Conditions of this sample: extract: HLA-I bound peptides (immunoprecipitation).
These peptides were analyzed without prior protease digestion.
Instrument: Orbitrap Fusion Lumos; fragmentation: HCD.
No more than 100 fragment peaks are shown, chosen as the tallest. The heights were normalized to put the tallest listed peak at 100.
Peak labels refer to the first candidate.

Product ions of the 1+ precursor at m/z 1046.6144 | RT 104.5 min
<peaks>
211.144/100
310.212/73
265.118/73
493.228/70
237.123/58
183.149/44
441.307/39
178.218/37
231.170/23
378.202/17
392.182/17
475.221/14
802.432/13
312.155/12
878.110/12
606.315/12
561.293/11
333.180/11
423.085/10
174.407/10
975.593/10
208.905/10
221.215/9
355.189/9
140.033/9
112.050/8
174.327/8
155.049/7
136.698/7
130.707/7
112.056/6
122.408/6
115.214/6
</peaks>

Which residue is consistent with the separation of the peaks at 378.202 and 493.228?
The gap comes to 115.026. The residue that fits is aspartate (D), residue mass 115.027.

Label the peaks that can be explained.
231.17  y2
441.31  y4
265.12  b2
378.20  b3
493.23  b4
606.32  b5
475.22  b4-H2O
237.12  a2
183.15  internal-IP-CO
211.14  internal-IP
310.21  internal-PLV
392.18  internal-YLD

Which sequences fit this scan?
TYLDIPLVI
How sure: near certain

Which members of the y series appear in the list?
y2 and y4.

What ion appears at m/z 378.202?
The identity of the m/z 378.202 peak is b3: the first 3 residues (TYL), charge 1+.